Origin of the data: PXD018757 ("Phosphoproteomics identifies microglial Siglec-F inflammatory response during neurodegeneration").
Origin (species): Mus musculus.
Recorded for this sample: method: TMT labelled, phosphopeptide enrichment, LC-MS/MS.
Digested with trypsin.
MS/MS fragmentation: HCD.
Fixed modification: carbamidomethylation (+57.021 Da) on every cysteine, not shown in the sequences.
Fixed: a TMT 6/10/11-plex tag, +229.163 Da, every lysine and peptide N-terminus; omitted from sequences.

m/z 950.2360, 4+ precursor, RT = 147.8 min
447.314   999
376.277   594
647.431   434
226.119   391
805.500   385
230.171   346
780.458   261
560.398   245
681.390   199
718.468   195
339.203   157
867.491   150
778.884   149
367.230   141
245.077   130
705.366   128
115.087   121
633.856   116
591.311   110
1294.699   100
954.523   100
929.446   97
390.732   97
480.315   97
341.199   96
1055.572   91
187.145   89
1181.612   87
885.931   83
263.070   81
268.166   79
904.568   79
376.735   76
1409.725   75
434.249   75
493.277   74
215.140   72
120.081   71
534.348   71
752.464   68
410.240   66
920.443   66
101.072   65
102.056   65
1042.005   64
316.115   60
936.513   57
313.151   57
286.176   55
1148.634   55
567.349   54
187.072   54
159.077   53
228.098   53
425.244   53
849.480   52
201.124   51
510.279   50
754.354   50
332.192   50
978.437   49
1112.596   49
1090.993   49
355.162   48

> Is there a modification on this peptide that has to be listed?
Yes. Modification(s): phosphorylation on S10 and oxidation on M13.

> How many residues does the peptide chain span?
A total of 32 residues.

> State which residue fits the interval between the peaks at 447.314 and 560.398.
The gap is 113.084, which matches leucine or isoleucine (L/I), residue mass 113.084.

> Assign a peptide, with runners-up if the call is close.
HLSNVSSTGS(+79.97)IDM(+15.99)VDSPQLATLADEVSASLAK (prob. 0.98)

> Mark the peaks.
101.072: imm(Q), 102.056: imm(E), 159.077: int. TG, 187.072: int. AD, 187.145: int. TL-CO, 201.124: int. LS, 215.140: int. TL, 226.119: int. PQ, 230.171: cleaved tag, 245.077: int. DE, 263.070: int. DM(+15.99), 268.166: int. LAT-H2O, 286.176: int. LAT, 313.151: int. SPQ, 316.115: int. ADE, 332.192: b4-H2O++, 339.203: int. PQL, 341.199: b4++, 367.230: b1+, 376.277: y1+, 390.732: b5++, 410.240: int. PQLA, 425.244: b6-H2O++, 434.249: b6++, 447.314: y2+, 480.315: b2+, 560.398: y3+, 567.349: b3+, 591.311: b10-H3PO4++, 647.431: y4+, 681.390: b4+, 705.366: b12-H3PO4++, 718.468: y5+, 752.464: a5+, 754.354: b12++, 778.884: b13-H3PO4++, 780.458: b5+, 805.500: y6+, 849.480: b6-H2O+, 867.491: b6+, 885.931: b15-H3PO4++, 904.568: y7+, 929.446: b16-H3PO4++, 936.513: b7-H2O+, 954.523: b7+, 978.437: b16++, 1042.005: b18-H3PO4++, 1055.572: b8+, 1090.993: b18++, 1112.596: b9+, 1148.634: y9+, 1181.612: b10-H3PO4+, 1294.699: b11-H3PO4+, 1409.725: b12-H3PO4+

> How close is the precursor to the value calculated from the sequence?
With a calculated m/z of 950.2285, the error comes to +7.9 ppm.